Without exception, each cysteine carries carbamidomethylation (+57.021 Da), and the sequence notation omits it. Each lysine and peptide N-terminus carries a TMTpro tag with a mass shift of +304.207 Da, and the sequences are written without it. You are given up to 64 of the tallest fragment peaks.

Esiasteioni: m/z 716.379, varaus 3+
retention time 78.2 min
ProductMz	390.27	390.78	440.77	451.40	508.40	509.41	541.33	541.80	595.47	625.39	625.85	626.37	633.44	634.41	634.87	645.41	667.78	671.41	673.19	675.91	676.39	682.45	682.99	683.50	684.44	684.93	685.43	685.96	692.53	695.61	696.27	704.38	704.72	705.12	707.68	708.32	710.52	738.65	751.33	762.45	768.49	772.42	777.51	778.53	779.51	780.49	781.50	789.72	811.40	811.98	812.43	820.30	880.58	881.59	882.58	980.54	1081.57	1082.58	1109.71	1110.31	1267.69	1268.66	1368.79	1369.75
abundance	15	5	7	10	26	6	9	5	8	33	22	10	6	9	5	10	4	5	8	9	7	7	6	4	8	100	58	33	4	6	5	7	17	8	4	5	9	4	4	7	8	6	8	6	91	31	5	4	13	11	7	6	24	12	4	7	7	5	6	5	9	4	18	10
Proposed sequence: DPSGATFTWTPSSGK
Probability correct: 99%
Explained intensity: 60%
Cleavages seen: 9 of 14
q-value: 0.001
Order not fixed by the main ion series: D1-S3, G4-F7
Annotated peaks: 390.27 y(5)^2, 440.77 y(6)^2, 451.40 y(1), 508.40 y(2), 509.41 y(2)+i, 541.33 b(8)^2, 595.47 y(3), 625.39 b(9)-H2O^2, 633.44 a(4), 634.41 b(9)^2, 675.91 b(10)-H2O^2, 682.45 y(4), 684.93 b(10)^2, 710.52 precursor-H2O^3, 762.45 y(5)-NH3, 772.42 y(12)^2, 779.51 y(5), 780.49 y(5)+i, 811.40 b(13)-H2O^2, 880.58 y(6), 881.59 y(6)+i, 980.54 b(7), 1081.57 b(8), 1082.58 b(8)+i, 1267.69 b(9), 1268.66 b(9)+i, 1368.79 b(10), 1369.75 b(10)+i

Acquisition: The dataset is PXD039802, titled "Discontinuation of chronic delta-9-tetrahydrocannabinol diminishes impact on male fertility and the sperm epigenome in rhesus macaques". The sample comes from Macaca mulatta. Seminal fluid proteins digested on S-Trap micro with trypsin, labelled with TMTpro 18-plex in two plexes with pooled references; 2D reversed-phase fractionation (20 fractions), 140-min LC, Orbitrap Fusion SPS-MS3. Conditions of this sample: run type: fraction series; material: seminal fluid; mixed conditions: pre-THC, moderate THC, heavy THC and post-discontinuation samples plus pooled reference. Peptides were produced with trypsin as the protease. The measurements were made on Orbitrap Fusion. MS2 resolution: low (0.5 m/z tolerance).